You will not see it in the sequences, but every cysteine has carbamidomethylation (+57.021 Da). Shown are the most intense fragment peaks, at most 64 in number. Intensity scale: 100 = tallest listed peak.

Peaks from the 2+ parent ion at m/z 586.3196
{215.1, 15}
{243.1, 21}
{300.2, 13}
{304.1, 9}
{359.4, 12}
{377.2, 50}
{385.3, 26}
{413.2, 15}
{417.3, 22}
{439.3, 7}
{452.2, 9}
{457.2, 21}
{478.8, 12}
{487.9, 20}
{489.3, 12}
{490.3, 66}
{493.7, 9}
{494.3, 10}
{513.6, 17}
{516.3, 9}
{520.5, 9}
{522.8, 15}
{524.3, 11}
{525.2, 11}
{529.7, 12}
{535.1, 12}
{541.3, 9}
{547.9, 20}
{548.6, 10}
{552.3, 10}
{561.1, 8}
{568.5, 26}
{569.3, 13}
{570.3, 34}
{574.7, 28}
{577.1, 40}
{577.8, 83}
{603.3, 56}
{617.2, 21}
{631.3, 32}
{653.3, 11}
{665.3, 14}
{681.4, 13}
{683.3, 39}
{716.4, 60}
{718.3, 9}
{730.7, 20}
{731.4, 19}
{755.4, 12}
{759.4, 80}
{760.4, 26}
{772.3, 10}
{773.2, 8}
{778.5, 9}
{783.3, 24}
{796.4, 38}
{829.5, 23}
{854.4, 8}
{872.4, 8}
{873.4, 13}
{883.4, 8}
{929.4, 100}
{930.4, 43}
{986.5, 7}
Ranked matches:
1. LEGIQDVIER (0.99)
Modified residues: none
Formula: C50H86N14O18
Monoisotopic mass: 1170.6245 Da
Protein match: ArsA/GET3 Anion-transporting ATPase-like domain-containing protein (KP509_28G009500, A0A8T2RBK8)
Position in protein: 202-211
Organism: Ceratopteris richardii
Stretches of unproven order: L1-E2, E9-R10
Fragment ions: 215.1: a2 | 243.1: b2 | 300.2: b3 | 304.1: y2 | 385.3: a4 | 413.2: b4 | 417.3: y3 | 516.3: y4 | 524.3: b5-NH3 | 541.3: b5 | 577.1: precursor-H2O++ | 631.3: y5 | 755.4: b7 | 759.4: y6 | 760.4: y6 13C | 854.4: y7-H2O | 872.4: y7 | 929.4: y8 | 930.4: y8 13C

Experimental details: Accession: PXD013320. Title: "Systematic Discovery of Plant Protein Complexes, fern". Sample source (organism): Ceratopteris richardii. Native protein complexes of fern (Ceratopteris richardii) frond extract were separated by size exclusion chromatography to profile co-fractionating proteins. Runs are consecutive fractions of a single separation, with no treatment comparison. The protease used was trypsin. The instrument in this experiment was Orbitrap Fusion. Expect fragment mass errors of up to 0.5 m/z.